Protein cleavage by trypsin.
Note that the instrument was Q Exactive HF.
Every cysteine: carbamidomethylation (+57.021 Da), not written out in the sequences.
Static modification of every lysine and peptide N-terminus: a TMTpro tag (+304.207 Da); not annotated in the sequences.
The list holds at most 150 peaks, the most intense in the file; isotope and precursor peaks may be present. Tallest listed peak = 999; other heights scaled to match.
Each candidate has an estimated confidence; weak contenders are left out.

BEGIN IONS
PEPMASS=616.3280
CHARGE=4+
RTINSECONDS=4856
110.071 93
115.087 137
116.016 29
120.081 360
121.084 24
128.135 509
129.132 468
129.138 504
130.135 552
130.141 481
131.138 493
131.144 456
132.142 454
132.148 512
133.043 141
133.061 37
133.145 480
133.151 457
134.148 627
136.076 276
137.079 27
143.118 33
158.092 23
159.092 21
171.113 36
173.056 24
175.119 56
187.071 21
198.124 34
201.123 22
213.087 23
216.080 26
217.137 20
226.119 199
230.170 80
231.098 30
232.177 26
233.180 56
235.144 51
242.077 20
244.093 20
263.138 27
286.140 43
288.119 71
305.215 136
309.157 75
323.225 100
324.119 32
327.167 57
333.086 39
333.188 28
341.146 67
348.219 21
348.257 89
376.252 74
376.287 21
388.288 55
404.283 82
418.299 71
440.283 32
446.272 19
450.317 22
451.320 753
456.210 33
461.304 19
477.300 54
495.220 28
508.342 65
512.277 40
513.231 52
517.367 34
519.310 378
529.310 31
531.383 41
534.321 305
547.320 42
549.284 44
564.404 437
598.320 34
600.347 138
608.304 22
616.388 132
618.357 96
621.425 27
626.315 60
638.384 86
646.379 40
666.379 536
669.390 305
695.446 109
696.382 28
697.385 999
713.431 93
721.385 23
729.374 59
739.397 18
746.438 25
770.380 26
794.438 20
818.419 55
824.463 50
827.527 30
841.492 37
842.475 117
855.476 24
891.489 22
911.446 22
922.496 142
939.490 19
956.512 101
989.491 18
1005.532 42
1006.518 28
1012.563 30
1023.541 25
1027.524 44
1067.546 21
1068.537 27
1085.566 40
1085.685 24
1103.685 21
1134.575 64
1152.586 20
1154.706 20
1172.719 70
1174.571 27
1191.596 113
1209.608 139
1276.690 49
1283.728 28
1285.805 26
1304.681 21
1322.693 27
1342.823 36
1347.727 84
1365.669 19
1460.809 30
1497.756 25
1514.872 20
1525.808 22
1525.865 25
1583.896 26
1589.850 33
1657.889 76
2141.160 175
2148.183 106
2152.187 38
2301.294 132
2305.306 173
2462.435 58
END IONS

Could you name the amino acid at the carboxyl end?
K, that is, lysine.

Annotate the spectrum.
y1 451.320 | y2 564.404 | y3 695.446 | y4 855.476 | y6 1027.524 | b1 376.252 | b2 477.300 | b3 534.321 | b4 697.385 | b5 794.438 | b6 922.496 | b7 1023.541 | b8 1152.586 | b9 1209.608 | b10 1322.693 | b7-H2O 1005.532 | b7-NH3 1006.518 | b8-H2O 1134.575 | b9-H2O 1191.596 | b10-H2O 1304.681 | a1 348.257 | a4 669.390 | internal LGD 286.140 | internal TEG 288.119 | internal PQT-H2O 309.157 | internal PQT 327.167 | internal GDC 333.086 | internal PQTE 456.210 | internal PQTEG 513.231 | internal PQTEGL 626.315 | imm C(cam) 133.043 | imm Y 136.076 | whole tag 305.215 | reporter ion 128.135 | reporter ion 129.132 | reporter ion 129.138 | reporter ion 130.135 | reporter ion 130.141 | reporter ion 131.138 | reporter ion 131.144 | reporter ion 132.142 | reporter ion 132.148 | reporter ion 133.145 | reporter ion 133.151 | reporter ion 134.148 | imm Y isotope 137.079

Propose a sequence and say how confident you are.
ATGYPQTEGLLGDCMLK [secure]

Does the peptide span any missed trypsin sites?
Zero missed sites.

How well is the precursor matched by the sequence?
Error -0.5 ppm vs. calculated m/z 616.3283.

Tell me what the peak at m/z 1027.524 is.
m/z 1027.524 is labelled y6, which refers to the last 6 residues (GDCMLK), charge 1+.